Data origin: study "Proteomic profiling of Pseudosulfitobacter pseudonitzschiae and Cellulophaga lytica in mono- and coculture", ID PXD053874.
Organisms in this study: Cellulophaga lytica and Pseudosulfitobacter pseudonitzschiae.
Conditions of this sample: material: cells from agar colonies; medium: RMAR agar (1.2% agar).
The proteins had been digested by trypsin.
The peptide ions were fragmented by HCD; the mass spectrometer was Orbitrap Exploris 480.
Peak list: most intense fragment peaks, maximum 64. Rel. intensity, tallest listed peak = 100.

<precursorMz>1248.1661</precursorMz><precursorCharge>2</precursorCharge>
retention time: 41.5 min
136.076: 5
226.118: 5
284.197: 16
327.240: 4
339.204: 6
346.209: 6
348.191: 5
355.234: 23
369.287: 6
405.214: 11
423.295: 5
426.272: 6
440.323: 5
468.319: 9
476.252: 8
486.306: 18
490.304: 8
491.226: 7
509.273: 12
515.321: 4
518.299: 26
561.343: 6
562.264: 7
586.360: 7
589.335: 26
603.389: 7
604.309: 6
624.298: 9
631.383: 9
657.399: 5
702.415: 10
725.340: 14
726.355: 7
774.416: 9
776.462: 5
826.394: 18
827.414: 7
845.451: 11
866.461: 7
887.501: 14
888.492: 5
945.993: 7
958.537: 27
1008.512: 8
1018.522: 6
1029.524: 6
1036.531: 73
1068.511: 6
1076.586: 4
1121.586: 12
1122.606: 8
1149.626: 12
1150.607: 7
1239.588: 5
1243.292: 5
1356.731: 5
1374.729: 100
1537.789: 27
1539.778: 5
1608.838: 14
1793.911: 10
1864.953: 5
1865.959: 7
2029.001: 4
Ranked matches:
* IGIIAYAGQAYPQLPITTDYGAAK: 98%
Calculated mass: 2494.3108 Da
Precursor mass error: +2.8 ppm
Share of listed intensity explained: 61%
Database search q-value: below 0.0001
Labelled peaks:
- 346.209: y(4)+
- 509.273: y(5)+
- 624.298: y(6)+
- 725.340: y(7)+
- 826.394: y(8)+
- 1036.531: y(10)+
- 1149.626: y(11)+
- 1374.729: y(13)+
- 1537.789: y(14)+
- 1608.838: y(15)+
- 1793.911: y(17)+
- 1864.953: y(18)+
- 284.197: b(3)+
- 468.319: b(5)+
- 631.383: b(6)+
- 702.415: b(7)+
- 887.501: b(9)+
- 958.537: b(10)+
- 1018.522: y(10)-H2O+
- 1356.731: y(13)-H2O+
- 440.323: a(5)+
- 603.389: a(6)+
- 226.118: internal-PQ
- 339.204: internal-PQL
- 348.191: internal-IAY
- 355.234: internal-GIIA
- 136.076: immonium Y
- 1865.959: y(18)+ M+1